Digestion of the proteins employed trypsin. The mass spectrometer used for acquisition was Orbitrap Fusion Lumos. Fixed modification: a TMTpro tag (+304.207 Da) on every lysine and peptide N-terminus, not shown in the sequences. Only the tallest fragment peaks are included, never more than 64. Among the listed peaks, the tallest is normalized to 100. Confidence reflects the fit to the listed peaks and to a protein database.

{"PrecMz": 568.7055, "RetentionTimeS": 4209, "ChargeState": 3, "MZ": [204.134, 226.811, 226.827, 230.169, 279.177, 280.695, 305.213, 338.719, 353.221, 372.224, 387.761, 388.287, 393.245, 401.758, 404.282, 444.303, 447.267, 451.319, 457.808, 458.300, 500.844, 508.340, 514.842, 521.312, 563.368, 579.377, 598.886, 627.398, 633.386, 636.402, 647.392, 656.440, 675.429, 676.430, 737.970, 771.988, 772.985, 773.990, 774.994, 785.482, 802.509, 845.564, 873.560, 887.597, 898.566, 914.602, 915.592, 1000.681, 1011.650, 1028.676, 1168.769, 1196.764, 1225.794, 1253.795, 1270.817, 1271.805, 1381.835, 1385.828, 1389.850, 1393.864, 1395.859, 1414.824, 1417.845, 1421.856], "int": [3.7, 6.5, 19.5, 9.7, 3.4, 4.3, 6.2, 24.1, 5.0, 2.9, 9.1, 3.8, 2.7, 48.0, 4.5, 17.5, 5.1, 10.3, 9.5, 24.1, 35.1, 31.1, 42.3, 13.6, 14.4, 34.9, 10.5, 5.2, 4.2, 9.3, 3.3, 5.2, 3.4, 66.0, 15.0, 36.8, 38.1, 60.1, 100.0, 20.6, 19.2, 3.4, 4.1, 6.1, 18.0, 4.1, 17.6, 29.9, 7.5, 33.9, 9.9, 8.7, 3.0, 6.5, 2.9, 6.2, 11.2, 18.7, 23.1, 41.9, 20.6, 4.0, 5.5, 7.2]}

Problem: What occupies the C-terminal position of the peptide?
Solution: K = lysine.

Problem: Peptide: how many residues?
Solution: It has 10 residues.

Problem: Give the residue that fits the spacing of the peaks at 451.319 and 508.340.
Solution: The interval measures 57.021 and matches glycine (G), residue mass 57.021.

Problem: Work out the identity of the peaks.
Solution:
451.319	y1 +K
508.340	y2 +G
579.377	y3 +A
676.430	y4 +P
338.719	y4++
404.282	b1 +V
280.695	b2++ +R
802.509	b4 +LE
401.758	b4++
915.592	b5 +I
458.300	b5++
1028.676	b6 +L
514.842	b6++
563.368	b7++ +P
1196.764	b8 +A
598.886	b8++
1253.795	b9 +G
627.398	b9++
656.440	b3-NH3
785.482	b4-NH3
393.245	b4-NH3++
898.566	b5-NH3
1011.650	b6-NH3
887.597	a5
1000.681	a6
1168.769	a8
1225.794	a9
305.213	intact tag

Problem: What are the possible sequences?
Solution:
- VRLEILPAGK - near certain, 99%

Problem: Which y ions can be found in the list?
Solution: y1, y2, y3 and y4.

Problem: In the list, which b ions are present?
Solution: b1, b2, b4, b5, b6, b7, b8 and b9.

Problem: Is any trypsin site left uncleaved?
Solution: The number of missed sites is 1: after R2.